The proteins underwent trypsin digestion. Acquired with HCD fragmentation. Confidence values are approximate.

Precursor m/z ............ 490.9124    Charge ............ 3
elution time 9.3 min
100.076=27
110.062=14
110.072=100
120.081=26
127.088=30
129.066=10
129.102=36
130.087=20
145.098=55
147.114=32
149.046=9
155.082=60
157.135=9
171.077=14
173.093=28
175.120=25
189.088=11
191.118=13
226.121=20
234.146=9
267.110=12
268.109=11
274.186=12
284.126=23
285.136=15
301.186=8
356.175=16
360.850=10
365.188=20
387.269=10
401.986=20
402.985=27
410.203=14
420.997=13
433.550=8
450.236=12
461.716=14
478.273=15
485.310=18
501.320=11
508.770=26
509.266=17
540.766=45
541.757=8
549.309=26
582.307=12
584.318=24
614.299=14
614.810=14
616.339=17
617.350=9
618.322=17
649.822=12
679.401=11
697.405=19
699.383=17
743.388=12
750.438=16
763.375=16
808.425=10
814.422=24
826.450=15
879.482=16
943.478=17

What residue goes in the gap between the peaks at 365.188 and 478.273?
Between the peaks lies a gap of 113.085, matching leucine or isoleucine (L/I), for which the residue mass is 113.084.

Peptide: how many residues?
14 residues long.

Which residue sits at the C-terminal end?
K, lysine.

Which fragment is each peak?
y1 +K at 147.114, y3 +M(ox)A at 365.188, y4 +I at 478.273, y5 +A at 549.309, y7 +GH at 743.388, y8 +A at 814.422, y9 +E at 943.478, y10++ +H at 540.766, y11++ +F at 614.299, y12++ +A at 649.822, y12+++ at 433.550, b2 +AT at 173.093, b9++ at 461.716, y1-H2O at 129.102, y1-NH3 at 130.087, y3-CH4SO at 301.186, y5-CH4SO at 485.310, y10-CH4SO++ at 508.770, y11-CH4SO++ at 582.307, b2-H2O at 155.082, b3-H2O at 226.121, a2 at 145.098, int. AG at 129.066, int. HE at 267.110, int. FH at 285.136, int. AFH at 356.175, Imm-H at 110.072, Imm-F at 120.081

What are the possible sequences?
ATAFHEAGHAIM(ox)AK, very high, 99%